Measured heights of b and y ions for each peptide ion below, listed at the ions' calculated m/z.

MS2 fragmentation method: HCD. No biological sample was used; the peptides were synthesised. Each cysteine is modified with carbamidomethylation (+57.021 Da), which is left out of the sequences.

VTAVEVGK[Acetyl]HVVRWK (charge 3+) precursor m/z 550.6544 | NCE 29
201.1234   0.12 <b2> | 272.1605   0.02 <b3> | 333.1921   0.02 <y2> | 371.2289   0.01 <b4> | 412.7481   0.01 <y6^2+> |
489.2932   0.03 <y3> | 497.8009   0.01 <y7^2+> | 526.3116   0.06 <y8^2+> | 575.8458   0.14 <y9^2+> | 588.3616   0.04 <y4> |
640.3671   0.26 <y10^2+> | 687.4301   0.02 <y5> | 689.9013   0.33 <y11^2+> | 725.4199   1.00 <y12^2+> | 775.9437   0.57 <y13^2+> |
824.4890   0.05 <y6> | 994.5945   0.01 <y7> | 1051.6160   0.04 <y8> | 1150.6843   0.02 <y9> | 1279.7269   0.01 <y10>

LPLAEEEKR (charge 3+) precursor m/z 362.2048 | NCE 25
175.1190   0.06 <y1> | 211.1441   0.18 <b2> | 216.6319   0.05 <y3^2+> | 281.1532   0.01 <y4^2+> | 303.2139   0.05 <y2> |
345.6745   0.05 <y5^2+> | 381.1931   0.29 <y6^2+> | 432.2565   0.05 <y3> | 437.7351   0.46 <y7^2+> | 486.2614   1.00 <y8^2+> |
561.2991   0.08 <y4> | 690.3417   0.14 <y5> | 761.3788   0.39 <y6> | 874.4629   0.10 <y7>

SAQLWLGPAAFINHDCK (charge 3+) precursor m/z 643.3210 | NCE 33
147.1128   0.10 <y1> | 159.0764   0.42 <b2> | 287.1350   0.81 <b3> | 307.1435   0.62 <y2> | 400.2191   0.34 <b4> |
422.1704   0.14 <y3> | 467.2160   0.02 <y7^2+> | 502.7346   0.13 <y8^2+> | 538.2531   0.07 <y9^2+> | 559.2293   0.26 <y4> |
586.2984   0.16 <b5> | 586.7795   0.55 <y10^2+> | 615.2902   1.00 <y11^2+> | 671.8323   0.35 <y12^2+> | 673.2722   0.49 <y5> |
699.3824   0.08 <b6> | 764.8719   0.14 <y13^2+> | 786.3563   0.49 <y6> | 933.4247   0.63 <y7> | 1004.4619   0.45 <y8> |
1075.4989   0.27 <y9> | 1172.5518   0.24 <y10> | 1229.5731   0.50 <y11> | 1342.6572   0.13 <y12>

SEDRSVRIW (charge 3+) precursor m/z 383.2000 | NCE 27
205.0972   0.04 <y1> | 217.0819   0.06 <b2> | 318.1812   0.01 <y2> | 408.7456   0.16 <y6^2+> | 415.7094   0.08 <b7^2+> |
466.2591   1.00 <y7^2+> | 474.2823   0.06 <y3> | 530.7803   0.81 <y8^2+> | 573.3508   0.02 <y4> | 660.3828   0.04 <y5>

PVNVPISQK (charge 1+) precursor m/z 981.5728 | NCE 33
147.1128   0.01 <y1> | 197.1284   0.07 <b2> | 275.1714   0.03 <y2> | 311.1714   0.49 <b3> | 362.2034   0.20 <y3> |
410.2398   0.22 <b4> | 475.2875   0.03 <y4> | 507.2926   0.07 <b5> | 572.3402   1.00 <y5> | 620.3766   0.05 <b6> |
671.4086   0.07 <y6> | 707.4086   0.03 <b7> | 785.4516   0.04 <y7> | 835.4672   0.03 <b8>

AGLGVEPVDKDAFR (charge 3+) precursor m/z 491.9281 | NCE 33
129.0659   0.06 <b2> | 175.1190   0.07 <y1> | 242.1499   0.05 <b3> | 299.1714   0.04 <b4> | 318.6768   0.01 <y5^2+> |
322.1874   0.03 <y2> | 376.1903   0.04 <y6^2+> | 393.2245   0.15 <y3> | 425.7245   0.06 <y7^2+> | 474.2509   1.00 <y8^2+> |
508.2514   0.12 <y4> | 538.7722   0.11 <y9^2+> | 588.3064   0.06 <y10^2+> | 616.8171   0.74 <y11^2+> | 636.3464   0.20 <y5> |
673.3591   0.05 <y12^2+> | 701.8699   0.10 <y13^2+> | 751.3734   0.25 <y6> | 850.4418   0.12 <y7> | 947.4945   0.67 <y8> |
1076.5371   0.12 <y9> | 1232.6270   0.01 <y11>

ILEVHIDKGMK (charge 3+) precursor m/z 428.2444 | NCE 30
147.1128   0.18 <y1> | 227.1754   0.09 <b2> | 278.1533   0.04 <y2> | 335.1747   0.10 <y3> | 356.2180   0.01 <b3> |
414.7234   0.58 <y7^2+> | 463.2697   0.20 <y4> | 464.2577   0.40 <y8^2+> | 474.7793   0.02 <b8^2+> | 528.7789   0.37 <y9^2+> |
578.2966   0.19 <y5> | 585.3210   1.00 <y10^2+> | 592.3453   0.05 <b5> | 691.3807   0.26 <y6> | 828.4396   0.25 <y7> |
927.5081   0.08 <y8> | 1056.5507   0.02 <y9>

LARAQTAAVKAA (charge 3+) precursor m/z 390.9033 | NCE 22
145.0972   0.04 <y3^2+> | 161.0921   0.07 <y2> | 185.1284   0.07 <b2> | 194.6314   0.02 <y4^2+> | 230.1499   0.11 <y5^2+> |
265.6685   0.08 <y6^2+> | 270.6663   0.14 <b5^2+> | 289.1870   0.33 <y3> | 316.1923   0.05 <y7^2+> | 321.1901   0.31 <b6^2+> |
341.2296   0.04 <b3> | 356.7086   0.14 <b7^2+> | 388.2554   0.37 <y4> | 392.2272   0.02 <b8^2+> | 412.2667   0.04 <b4> |
459.2926   1.00 <y5> | 493.7907   0.20 <y10^2+> | 529.3093   0.70 <y11^2+> | 530.3297   0.40 <y6> | 540.3253   0.31 <b5> |
541.3275   0.09 <b11^2+> | 631.3774   0.15 <y7> | 641.3729   0.30 <b6> | 712.4100   0.10 <b7> | 783.4471   0.03 <b8> |
882.5156   0.03 <b9>

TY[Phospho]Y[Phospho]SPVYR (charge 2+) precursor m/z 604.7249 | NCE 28
175.1190   0.18 <y1> | 338.1823   0.33 <y2> | 345.0846   0.59 <b2> | 437.2507   0.07 <y3> | 534.3035   0.57 <y4> |
554.2010   0.11 <y7^2+> | 588.1143   0.24 <b3> | 621.3355   0.44 <y5> | 675.1463   0.11 <b4> | 772.1991   0.01 <b5> |
864.3652   1.00 <y6> | 871.2675   0.04 <b6> | 1107.3948   0.24 <y7>